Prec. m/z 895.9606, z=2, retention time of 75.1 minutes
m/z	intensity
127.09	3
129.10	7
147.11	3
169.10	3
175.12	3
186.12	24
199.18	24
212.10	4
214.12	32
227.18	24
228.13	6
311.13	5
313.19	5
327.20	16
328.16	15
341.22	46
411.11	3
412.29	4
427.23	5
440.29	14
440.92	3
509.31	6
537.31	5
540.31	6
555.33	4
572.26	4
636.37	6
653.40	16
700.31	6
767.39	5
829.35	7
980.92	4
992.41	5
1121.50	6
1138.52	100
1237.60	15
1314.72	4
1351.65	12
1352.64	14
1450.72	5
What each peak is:
| m/z | ion |
|---|---|
| 147.11 | y1 |
| 767.39 | y6 |
| 1138.52 | y9 |
| 1237.60 | y10 |
| 1351.65 | y11 |
| 1450.72 | y12 |
| 227.18 | b2 |
| 341.22 | b3 |
| 440.29 | b4 |
| 653.40 | b6 |
| 129.10 | y1-18 |
| 1121.50 | y9-17 |
| 537.31 | b5-17 |
| 636.37 | b6-17 |
| 199.18 | a2 |
| 412.29 | a4 |
| 186.12 | NV-28 internal |
| 212.10 | PN internal |
| 214.12 | NV internal |
| 228.13 | LN internal |
| 313.19 | VNV internal |
| 327.20 | LNV internal |
| 328.16 | NVN internal |
| 427.23 | NVNV internal |
| 700.31 | PNC(+57.02)SLQ internal |
| 1352.64 | y11 13C |
Peptide: LLNVNVPNC(+57.02)SLQEYK 0.99
Chemical formula: C78H127N21O25S | Precursor mass error: +1.9 ppm | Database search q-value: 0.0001 | Source protein: 5'-nucleotidase SurE (surE, Q9ZKS0) | Location: 169-183 | Neutral mass: 1789.907 Da

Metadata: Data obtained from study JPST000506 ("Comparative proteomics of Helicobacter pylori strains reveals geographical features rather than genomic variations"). Recorded for this sample: organism: Helicobacter pylori. Proteolysis: trypsin.